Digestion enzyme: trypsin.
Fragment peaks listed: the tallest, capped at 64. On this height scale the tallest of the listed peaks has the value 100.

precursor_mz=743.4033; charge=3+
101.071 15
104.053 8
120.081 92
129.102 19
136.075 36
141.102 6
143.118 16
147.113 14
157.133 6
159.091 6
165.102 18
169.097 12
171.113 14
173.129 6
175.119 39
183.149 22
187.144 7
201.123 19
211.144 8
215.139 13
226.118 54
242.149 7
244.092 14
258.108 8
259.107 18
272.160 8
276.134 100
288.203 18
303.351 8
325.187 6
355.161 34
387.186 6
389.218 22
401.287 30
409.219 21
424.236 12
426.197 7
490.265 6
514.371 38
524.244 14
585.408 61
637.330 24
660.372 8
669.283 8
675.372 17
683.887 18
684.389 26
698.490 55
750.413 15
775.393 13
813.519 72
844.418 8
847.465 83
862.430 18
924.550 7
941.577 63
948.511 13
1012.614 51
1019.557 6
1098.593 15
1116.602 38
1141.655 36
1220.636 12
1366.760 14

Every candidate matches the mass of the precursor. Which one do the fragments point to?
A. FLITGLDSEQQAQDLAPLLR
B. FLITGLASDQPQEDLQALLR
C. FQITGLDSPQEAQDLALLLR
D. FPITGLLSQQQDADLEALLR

Candidate C: FQITGLDSPQEAQDLALLLR.

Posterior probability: 99%
Fragment ions: 175.119 is y1 | 288.203 is y2 | 401.287 is y3 | 514.371 is y4 | 585.408 is y5 | 698.490 is y6 | 813.519 is y7 | 941.577 is y8 | 1012.614 is y9 | 1141.655 is y10 | 1366.760 is y12 | 683.887 is y12(2+) | 276.134 is b2 | 389.218 is b3 | 490.265 is b4 | 660.372 is b6 | 775.393 is b7 | 862.430 is b8 | 924.550 is y8-17 | 675.372 is y12-17(2+) | 259.107 is b2-17 | 844.418 is b8-18 | 143.118 is internal GL-28 | 171.113 is internal GL | 187.144 is internal IT-28 | 215.139 is internal IT | 226.118 is internal PQ | 242.149 is internal QI | 244.092 is internal QD | 258.108 is internal QE | 272.160 is internal ITG | 355.161 is internal PQE | 387.186 is internal TGLD | 426.197 is internal PQEA | 669.283 is internal PQEAQD | 101.071 is Imm-Q | 120.081 is Imm-F | 684.389 is y12(2+) iso1